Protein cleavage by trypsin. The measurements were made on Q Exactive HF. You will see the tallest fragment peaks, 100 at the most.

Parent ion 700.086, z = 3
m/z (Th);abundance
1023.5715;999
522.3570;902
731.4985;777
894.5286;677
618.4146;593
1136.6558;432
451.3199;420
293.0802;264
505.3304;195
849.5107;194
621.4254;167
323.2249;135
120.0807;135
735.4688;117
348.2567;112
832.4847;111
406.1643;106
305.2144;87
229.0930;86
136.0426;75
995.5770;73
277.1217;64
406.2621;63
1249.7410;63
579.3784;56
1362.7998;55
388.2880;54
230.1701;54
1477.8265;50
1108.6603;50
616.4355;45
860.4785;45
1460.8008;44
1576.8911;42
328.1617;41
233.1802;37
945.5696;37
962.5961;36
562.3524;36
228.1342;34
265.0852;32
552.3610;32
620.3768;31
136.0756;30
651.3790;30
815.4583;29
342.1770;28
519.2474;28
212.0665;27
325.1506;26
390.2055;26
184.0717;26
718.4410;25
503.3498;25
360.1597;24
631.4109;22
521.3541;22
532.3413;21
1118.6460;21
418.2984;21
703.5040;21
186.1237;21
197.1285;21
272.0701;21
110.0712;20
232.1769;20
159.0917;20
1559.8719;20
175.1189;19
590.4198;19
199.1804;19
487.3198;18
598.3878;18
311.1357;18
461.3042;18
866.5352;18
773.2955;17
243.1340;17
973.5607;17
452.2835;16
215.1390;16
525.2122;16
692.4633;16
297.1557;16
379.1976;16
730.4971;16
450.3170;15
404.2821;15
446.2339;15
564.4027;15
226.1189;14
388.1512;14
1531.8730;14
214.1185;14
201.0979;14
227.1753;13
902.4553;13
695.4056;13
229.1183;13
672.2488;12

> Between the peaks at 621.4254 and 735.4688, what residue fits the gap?
It works out to 114.0434, which fits asparagine (N) (residue mass 114.0429).

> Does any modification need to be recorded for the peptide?
Yes, it is modified: a TMTpro tag on the N-terminus, dioxidation on M5 and a TMTpro tag on K13.

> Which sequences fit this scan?
- (+304.21)-TVLIM(+31.99)ELINNVAK(+304.21), 0.90

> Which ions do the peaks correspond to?
b6 1023.57, y2 522.36, b4 731.50, b5 894.53, b3 618.41, b7 1136.66, y1 451.32, int. M(+31.99)E 293.08, b2 505.33, y5 849.51, y3 621.43, y4 735.47, y5-NH3 832.48, int. IM(+31.99)E 406.16, cleaved tag 305.21, int. NN 229.09, a6 995.58, int. IM(+31.99) 277.12, b1 406.26, b8 1249.74, b10 1477.83, a7 1108.66, b10-NH3 1460.80, b11 1576.89, int. NNV 328.16, y6-NH3 945.57, y6 962.60, int. IN 228.13, int. M(+31.99)E-CO 265.09, int. INN 342.18, int. LIM(+31.99)E 519.25, int. LIM(+31.99) 390.21, y4-NH3 718.44, b7-H2O 1118.65, a4 703.50, int. NV-CO 186.12, b11-NH3 1559.87, a3 590.42, int. LI-CO 199.18, b2-H2O 487.32, a5 866.54, int. EL 243.13, int. EL-CO 215.14, int. IM(+31.99)E-H2O 388.15, int. NV 214.12, int. NN-CO 201.10, int. LI 227.18

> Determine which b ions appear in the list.
b1, b2, b3, b4, b5, b6, b7, b8, b10 and b11.

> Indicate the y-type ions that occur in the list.
y1, y2, y3, y4, y5 and y6.

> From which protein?
ATP synthase F(1) complex catalytic subunit beta, mitochondrial (Atp5f1b, P10719), residues 213 to 225; number of other genes with the same peptide: 1.

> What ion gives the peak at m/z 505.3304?
Ion: b2. m/z: 505.3304. Corresponds to the first 2 residues (TV), charge 1+.